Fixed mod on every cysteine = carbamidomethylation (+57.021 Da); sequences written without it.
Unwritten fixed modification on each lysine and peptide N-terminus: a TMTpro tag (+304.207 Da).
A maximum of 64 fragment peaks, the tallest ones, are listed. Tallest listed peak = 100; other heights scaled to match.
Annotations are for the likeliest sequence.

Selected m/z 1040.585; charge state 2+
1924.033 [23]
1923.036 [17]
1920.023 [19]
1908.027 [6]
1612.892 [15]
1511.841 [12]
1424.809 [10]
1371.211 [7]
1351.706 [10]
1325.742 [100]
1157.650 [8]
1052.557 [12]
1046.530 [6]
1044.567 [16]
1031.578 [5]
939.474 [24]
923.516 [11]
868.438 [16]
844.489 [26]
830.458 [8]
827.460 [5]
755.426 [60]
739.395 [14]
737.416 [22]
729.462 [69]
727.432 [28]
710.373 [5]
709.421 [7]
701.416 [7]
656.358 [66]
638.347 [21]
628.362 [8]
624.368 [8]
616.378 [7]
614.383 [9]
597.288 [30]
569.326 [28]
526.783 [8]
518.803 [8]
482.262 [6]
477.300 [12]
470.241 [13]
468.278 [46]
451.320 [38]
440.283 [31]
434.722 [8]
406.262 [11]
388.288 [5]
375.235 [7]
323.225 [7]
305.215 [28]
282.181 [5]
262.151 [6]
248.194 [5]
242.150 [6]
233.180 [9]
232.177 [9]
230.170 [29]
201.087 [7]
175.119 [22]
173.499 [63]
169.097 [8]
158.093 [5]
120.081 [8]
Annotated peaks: 175.119: y1; 262.151: y2; 375.235: y3; 616.378: y5; 729.462: y6; 844.489: y7; 1044.567: y9; 1157.650: y10; 1325.742: y12; 1424.809: y13; 1511.841: y14; 1612.892: y15; 468.278: b1; 569.326: b2; 656.358: b3; 755.426: b4; 923.516: b6; 1351.706: b10; 158.093: y1-NH3; 827.460: y7-NH3; 638.347: b3-H2O; 737.416: b4-H2O; 440.283: a1; 628.362: a3; 727.432: a4; 1031.578: p-H2O++; 169.097: int. PA; 201.087: int. AE; 242.150: int. LQ; 282.181: int. PAL; 482.262: int. PALAE; 597.288: int. PALAED; 305.215: tag ion
Best match: YTSVPALAEDILQLSR
Confidence: high, 99%
Close rivals: none found
Mods: only the fixed ones | Formula: C87[13C]7H155N21[15N]2O29 | Bonds covered: 12 of 15 | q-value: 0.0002 | Protein: Mitoguardin 2 (Miga2, A6JTY1) | Order taken from the database: P5-A6, A8-E9, L12-Q13

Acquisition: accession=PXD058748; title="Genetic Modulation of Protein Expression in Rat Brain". Species: Rattus norvegicus. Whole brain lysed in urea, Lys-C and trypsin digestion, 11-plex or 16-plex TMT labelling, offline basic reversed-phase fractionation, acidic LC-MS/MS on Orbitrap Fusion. The sample: material: whole brain. The peptides come from proteins digested with trypsin. The measurements used Orbitrap Fusion as the mass spectrometer and HCD for fragmentation.